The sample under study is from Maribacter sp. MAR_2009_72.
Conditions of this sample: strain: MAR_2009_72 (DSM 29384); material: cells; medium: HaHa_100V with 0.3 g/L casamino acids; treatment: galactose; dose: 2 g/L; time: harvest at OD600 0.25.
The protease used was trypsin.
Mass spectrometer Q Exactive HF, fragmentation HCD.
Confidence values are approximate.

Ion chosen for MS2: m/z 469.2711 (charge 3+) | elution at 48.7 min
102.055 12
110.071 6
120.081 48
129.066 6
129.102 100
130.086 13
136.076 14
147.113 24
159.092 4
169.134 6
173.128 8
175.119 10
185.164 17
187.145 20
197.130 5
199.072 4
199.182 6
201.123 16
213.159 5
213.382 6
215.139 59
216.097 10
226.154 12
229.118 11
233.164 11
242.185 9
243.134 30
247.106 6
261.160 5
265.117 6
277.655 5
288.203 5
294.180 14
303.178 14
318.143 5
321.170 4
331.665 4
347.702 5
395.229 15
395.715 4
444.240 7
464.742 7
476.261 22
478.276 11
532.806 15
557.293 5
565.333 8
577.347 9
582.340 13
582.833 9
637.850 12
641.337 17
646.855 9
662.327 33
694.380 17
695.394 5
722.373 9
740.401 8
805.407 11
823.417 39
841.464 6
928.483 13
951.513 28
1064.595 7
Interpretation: LEVLKEEGITFK, very high, 99%
Modified residues: none
Calculated mass: 1404.7864 Da
Explained intensity: 64%
Cleavages seen: 10 of 11
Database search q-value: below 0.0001
Observed mass: 1404.791 Da
Residues the ladder does not order: G8-I9
Explained peaks:
147.113 y1
294.180 y2
395.229 y3
565.333 y5
694.380 y6
823.417 y7
951.513 y8
476.261 y8(2+)
1064.595 y9
532.806 y9(2+)
582.340 y10(2+)
646.855 y11(2+)
243.134 b2
841.464 b7
129.102 y1-18
130.086 y1-17
805.407 y7-18
637.850 y11-18(2+)
695.394 b6-17
215.139 a2
185.164 internal-VL-28
201.123 internal-EV-28
213.159 internal-VL
229.118 internal-EV
242.185 internal-LK
102.055 imm. E
120.081 imm. F